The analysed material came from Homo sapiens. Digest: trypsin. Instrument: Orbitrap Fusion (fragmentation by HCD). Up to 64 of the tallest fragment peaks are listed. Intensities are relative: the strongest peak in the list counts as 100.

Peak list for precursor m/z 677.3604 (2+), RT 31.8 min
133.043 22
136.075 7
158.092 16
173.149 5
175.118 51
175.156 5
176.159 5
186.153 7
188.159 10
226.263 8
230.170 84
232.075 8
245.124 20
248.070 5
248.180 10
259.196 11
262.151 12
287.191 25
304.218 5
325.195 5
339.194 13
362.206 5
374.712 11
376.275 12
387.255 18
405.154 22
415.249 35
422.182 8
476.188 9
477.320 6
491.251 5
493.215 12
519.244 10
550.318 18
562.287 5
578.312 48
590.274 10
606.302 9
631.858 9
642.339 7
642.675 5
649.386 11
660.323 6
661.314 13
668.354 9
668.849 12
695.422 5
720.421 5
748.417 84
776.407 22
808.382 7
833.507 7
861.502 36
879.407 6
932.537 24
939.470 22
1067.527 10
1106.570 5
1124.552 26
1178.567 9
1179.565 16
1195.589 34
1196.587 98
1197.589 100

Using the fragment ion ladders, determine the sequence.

The precursor at m/z 677.3604, charge 2+, has a neutral mass of 1352.706 Da.

y series, reading in from the C-terminus, initial value water plus a proton (19.018):
y1 175.118: +156.100 = R
y2 262.151: +87.033 = S
y3 422.182: +160.031 = C(+57.02)
y4 493.215: +71.033 = A
y5 606.302: +113.087 = L/I
y7 776.407: +170.105 = possibly A + V, or G + L/I
y8 939.470: +163.063 = Y
y9 1067.527: +128.057 = Q
Difference between MH+ and the last y ion: 286.19 = G with the terminal +229.16

Take a proton (1.007) as the start and read the b series from the N-terminus:
b1 287.191: +286.184 = G with the terminal +229.16
b2 415.249: +128.058 = Q
b3 578.312: +163.063 = Y
b5 748.417: +170.105 = possibly A + V, or G + L/I
b6 861.502: +113.085 = L/I
b7 932.537: +71.035 = A
The last b ion falls 403.17 short of MH+ minus water, which corresponds to residues not identified by this step

That gives (+229.16)-GQY<gap 170.105>LAC(+57.02)SR; these steps do not settle the rest. L stands for leucine or isoleucine, which have the same mass.

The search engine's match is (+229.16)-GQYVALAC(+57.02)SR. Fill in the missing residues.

170.105 = VA (calculated 170.106)
Calculated mass 1352.707 Da; observed 1352.706 Da.

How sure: 0.99
Matched peaks:
748.417	b5
230.170	tag ion
175.118	y1
578.312	b3
861.502	b6
415.249	b2
287.191	b1
932.537	b7
405.154	y3-NH3
776.407	y7
133.043	imm(C(cam))
939.470	y8
245.124	y2-NH3
550.318	a3
387.255	a2
158.092	y1-NH3
493.215	y4
262.151	y2
668.849	precursor-NH3^2
259.196	a1
1067.527	y9
606.302	y5
668.354	precursor-H2O^2
476.188	y4-NH3
232.075	AC(+57.02) internal
422.182	y3
136.075	imm(Y)
833.507	a6
248.070	C(+57.02)S internal
720.421	a5